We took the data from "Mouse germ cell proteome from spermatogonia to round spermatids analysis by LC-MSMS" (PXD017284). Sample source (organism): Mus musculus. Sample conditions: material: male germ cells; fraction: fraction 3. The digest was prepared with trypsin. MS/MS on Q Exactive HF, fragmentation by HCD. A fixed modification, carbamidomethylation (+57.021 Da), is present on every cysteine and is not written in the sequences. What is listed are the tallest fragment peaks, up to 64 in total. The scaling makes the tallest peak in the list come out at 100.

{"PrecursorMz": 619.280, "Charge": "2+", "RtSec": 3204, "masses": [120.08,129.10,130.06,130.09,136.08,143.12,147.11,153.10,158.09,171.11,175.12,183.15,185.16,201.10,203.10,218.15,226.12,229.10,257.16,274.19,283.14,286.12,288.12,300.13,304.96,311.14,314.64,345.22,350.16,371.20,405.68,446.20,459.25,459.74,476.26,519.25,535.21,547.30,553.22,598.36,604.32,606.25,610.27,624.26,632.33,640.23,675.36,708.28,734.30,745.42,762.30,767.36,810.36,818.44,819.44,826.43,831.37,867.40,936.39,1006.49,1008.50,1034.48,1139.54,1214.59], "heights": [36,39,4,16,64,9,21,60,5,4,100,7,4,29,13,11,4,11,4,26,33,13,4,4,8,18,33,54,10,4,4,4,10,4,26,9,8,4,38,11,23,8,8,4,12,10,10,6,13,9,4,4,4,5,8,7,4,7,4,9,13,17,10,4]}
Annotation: immonium F 120.08, immonium Y 136.08, int(AV-CO) 143.12, y1-NH3 158.09, int(AV) 171.11, y1 175.12, y2-NH3 257.16, y2 274.19, a2 283.14, b2 311.14, y3 345.22, y8-H2O^2+ 405.68, y4 476.26, y5 547.30, y6 604.32, prec-H2O^2+ 610.27, y7 675.36, b7 762.30
Best hit: YFVEAGAMAVR with an aluminium ion in place of three protons (+23.958 Da) (unlocalised)
Match confidence: 90%
Also possible: none close
Observed mass: 1236.545 Da